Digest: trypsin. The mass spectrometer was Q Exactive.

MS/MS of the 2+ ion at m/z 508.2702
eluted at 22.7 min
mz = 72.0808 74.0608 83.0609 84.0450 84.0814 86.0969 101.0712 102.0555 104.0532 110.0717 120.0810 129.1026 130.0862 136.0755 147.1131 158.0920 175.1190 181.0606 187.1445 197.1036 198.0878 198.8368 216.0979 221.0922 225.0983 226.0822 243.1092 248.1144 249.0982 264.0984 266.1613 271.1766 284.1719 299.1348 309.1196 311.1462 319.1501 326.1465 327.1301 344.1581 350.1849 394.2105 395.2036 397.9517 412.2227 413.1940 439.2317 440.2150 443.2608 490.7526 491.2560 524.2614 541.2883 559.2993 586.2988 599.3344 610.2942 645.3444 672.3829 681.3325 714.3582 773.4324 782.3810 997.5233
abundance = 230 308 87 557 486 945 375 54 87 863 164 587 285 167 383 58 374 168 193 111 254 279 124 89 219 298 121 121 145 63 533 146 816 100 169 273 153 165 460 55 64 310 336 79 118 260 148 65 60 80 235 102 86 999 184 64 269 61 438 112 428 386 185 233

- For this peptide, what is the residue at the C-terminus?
  Residue: lysine (K).

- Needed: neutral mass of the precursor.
  M = (m/z − 1.00728) × 2 = 1014.526 Da.

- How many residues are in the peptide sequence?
  Peptide length = 8 residues.

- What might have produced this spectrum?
  QNTLFQHK - almost certain

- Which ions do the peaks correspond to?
  559.2993 is y4 | 86.0969 is immonium L/I | 110.0717 is immonium H | 284.1719 is y2 | 129.1026 is y1-H2O | 84.0450 is immonium Q-NH3 | 266.1613 is y2-H2O | 84.0814 is immonium K-NH3 | 327.1301 is b3-NH3 | 672.3829 is y5 | 714.3582 is b6-H2O | 773.4324 is y6 | 147.1131 is y1 | 101.0712 is a1 | 395.2036 is y3-NH3 | 74.0608 is immonium T | 226.0822 is b2-NH3 | 130.0862 is y1-NH3 | 413.1940 is internal-FQH | 198.0878 is internal-NT-H2O | 225.0983 is b2-H2O | 586.2988 is b5-H2O | 326.1465 is b3-H2O | 120.0810 is immonium F | 439.2317 is b4-H2O | 216.0979 is internal-NT | 243.1092 is b2 | 541.2883 is y4-H2O | 440.2150 is b4-NH3 | 344.1581 is b3

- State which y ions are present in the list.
  y1, y2, y4, y5 and y6.

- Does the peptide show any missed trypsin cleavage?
  It has none.